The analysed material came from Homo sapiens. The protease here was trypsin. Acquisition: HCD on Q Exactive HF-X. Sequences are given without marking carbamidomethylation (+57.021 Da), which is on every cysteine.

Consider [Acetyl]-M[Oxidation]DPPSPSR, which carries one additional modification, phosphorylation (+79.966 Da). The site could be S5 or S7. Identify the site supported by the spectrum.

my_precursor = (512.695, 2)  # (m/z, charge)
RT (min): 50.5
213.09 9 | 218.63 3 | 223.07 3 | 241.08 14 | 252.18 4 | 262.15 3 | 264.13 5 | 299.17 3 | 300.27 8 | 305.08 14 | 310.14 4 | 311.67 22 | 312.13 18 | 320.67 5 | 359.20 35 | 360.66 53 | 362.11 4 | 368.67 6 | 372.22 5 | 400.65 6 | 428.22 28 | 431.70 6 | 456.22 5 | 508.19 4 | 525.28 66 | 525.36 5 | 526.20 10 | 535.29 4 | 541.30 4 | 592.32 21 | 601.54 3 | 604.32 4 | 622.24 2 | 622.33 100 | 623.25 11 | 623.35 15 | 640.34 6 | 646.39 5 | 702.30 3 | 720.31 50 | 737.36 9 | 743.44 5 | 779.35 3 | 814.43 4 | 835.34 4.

Agreement with y2 at 262.15 and y3 at 359.20 is found for S5 but not for S7. The modification lies on S5, hence [Acetyl]-M[Oxidation]DPPS[Phospho]PSR.

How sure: confident
Identified fragments:
- 213.09: internal DP
- 241.08: b2-CH4SO
- 262.15: y2
- 305.08: b2
- 310.14: internal DPP
- 311.67: y6-H3PO4++
- 312.13: y5++
- 359.20: y3
- 360.66: y6++
- 362.11: internal PPS[Phospho]
- 428.22: y4-H3PO4
- 508.19: y4-H2O
- 525.28: y5-H3PO4
- 526.20: y4
- 622.33: y6-H3PO4
- 623.25: y5
- 720.31: y6
- 737.36: y7-H3PO4
- 835.34: y7